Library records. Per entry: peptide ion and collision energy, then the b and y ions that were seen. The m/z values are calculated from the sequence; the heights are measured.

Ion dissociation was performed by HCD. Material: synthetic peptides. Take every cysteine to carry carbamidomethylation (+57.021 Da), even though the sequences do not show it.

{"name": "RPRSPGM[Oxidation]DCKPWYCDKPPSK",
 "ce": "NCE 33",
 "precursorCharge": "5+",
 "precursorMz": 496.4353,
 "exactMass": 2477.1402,
 "peaks": [[147.11, 358, "y1"], [205.63, 31, "b3^2"], [214.63, 297, "y4^2"], [234.14, 162, "y2"], [249.15, 57, "b4^2"], [278.68, 45, "y5^2"], [326.19, 70, "b6^2"], [331.20, 414, "y3"], [399.71, 40, "b7^2"], [426.54, 185, "y10^3"], [428.25, 999, "y4"], [433.54, 75, "b11^3"], [457.22, 877, "b8^2"], [469.24, 47, "y11^3"], [495.57, 103, "b12^3"], [522.58, 176, "y12^3"], [537.23, 239, "b9^2"], [549.92, 91, "b13^3"], [556.35, 129, "y5"], [560.92, 54, "y13^3"], [590.78, 87, "y9^2"], [601.28, 233, "b10^2"], [639.30, 463, "y10^2"], [641.61, 310, "b15^3"], [671.37, 91, "y6"], [684.31, 125, "b16^3"], [742.85, 59, "b12^2"], [831.40, 146, "y7"], [994.47, 142, "y8"], [1180.55, 51, "y9"]]}

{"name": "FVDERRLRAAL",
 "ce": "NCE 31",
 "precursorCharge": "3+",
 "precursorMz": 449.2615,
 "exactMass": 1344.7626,
 "peaks": [[132.10, 402, "y1"], [203.14, 103, "y2"], [247.14, 288, "b2"], [362.17, 194, "b3"], [402.21, 220, "b6^2"], [428.29, 761, "y7^2"], [492.81, 596, "y8^2"], [550.32, 999, "y9^2"], [599.85, 614, "y10^2"]]}

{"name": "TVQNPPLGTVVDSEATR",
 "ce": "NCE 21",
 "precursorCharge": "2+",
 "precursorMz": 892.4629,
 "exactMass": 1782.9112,
 "peaks": [[175.12, 30, "y1"], [201.12, 44, "b2"], [329.18, 127, "b3"], [347.20, 41, "y3"], [443.22, 246, "b4"], [540.28, 64, "b5"], [563.28, 37, "y5"], [671.35, 999, "y13^2"], [678.31, 87, "y6"], [728.38, 212, "y14^2"], [750.41, 63, "b7"], [777.37, 58, "y7"], [792.40, 425, "y15^2"], [876.44, 48, "y8"], [1034.51, 180, "y10"], [1244.65, 160, "y12"], [1341.70, 566, "y13"], [1455.74, 133, "y14"]]}

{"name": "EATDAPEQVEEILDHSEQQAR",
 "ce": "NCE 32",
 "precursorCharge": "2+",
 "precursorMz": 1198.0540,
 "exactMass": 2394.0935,
 "peaks": [[175.12, 247, "y1"], [201.09, 117, "b2"], [246.16, 134, "y2"], [302.13, 55, "b3"], [374.21, 155, "y3"], [417.16, 155, "b4"], [488.20, 156, "b5"], [502.27, 262, "y4"], [631.32, 164, "y5"], [718.35, 383, "y6"], [841.41, 67, "y14^2"], [855.41, 999, "y7"], [941.42, 95, "b9"], [954.46, 413, "y16^2"], [970.43, 502, "y8"], [989.98, 185, "y17^2"], [1083.52, 580, "y9"], [1196.60, 272, "y10"], [1325.64, 229, "y11"], [1454.69, 360, "y12"], [1553.76, 111, "y13"], [1681.81, 45, "y14"], [1810.86, 45, "y15"], [1907.91, 118, "y16"]]}

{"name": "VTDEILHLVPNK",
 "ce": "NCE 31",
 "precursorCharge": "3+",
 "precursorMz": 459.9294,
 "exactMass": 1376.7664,
 "peaks": [[147.11, 173, "y1"], [201.12, 181, "b2"], [261.16, 160, "y2"], [354.21, 139, "y6^2"], [358.21, 999, "y3"], [410.76, 70, "y7^2"], [457.28, 206, "y4"], [467.30, 37, "y8^2"], [531.82, 86, "y9^2"], [570.36, 150, "y5"], [589.33, 185, "y10^2"], [639.86, 239, "y11^2"], [707.42, 289, "y6"], [921.50, 274, "b8"], [933.59, 37, "y8"], [1062.63, 31, "y9"]]}